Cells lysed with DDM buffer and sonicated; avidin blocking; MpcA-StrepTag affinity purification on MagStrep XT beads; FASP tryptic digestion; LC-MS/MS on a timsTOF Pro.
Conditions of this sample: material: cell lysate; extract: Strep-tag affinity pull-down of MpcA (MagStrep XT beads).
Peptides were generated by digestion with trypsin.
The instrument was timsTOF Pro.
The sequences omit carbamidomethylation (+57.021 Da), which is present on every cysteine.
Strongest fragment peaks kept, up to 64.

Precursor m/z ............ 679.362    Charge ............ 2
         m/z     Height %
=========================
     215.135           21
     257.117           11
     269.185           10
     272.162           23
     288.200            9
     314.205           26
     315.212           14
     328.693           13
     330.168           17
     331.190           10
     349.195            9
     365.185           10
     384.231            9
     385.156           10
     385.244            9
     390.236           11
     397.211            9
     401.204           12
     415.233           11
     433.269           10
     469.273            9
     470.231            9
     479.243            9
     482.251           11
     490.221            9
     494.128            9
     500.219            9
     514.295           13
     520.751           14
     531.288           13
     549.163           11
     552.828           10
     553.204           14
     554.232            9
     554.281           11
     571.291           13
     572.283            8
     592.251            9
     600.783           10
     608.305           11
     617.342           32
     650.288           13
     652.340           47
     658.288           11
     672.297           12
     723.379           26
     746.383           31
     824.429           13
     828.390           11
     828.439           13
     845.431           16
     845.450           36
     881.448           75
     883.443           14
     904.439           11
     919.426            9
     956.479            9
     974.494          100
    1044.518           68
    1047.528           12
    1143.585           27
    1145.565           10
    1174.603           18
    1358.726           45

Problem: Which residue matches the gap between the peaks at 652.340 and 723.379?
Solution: The separation is 71.039, consistent with alanine (A) at residue mass 71.037.

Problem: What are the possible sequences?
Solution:
1) TLVYGTAGYGVTR (0.99)

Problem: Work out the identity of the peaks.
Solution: b2 215.135; b3 314.205; y4-NH3 415.233; y11 2+ 572.283; y6 652.340; y7 723.379; y8 824.429; y9 881.448; y10 1044.518; y11 1143.585

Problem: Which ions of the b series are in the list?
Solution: b2 and b3.

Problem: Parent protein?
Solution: Hypothetical membrane protein (BruAb1_1285, F8WJS4), residues 129 to 141.

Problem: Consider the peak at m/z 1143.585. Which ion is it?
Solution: That's y11 at m/z 1143.585, in other words the last 11 residues (VYGTAGYGVTR), charge 1+.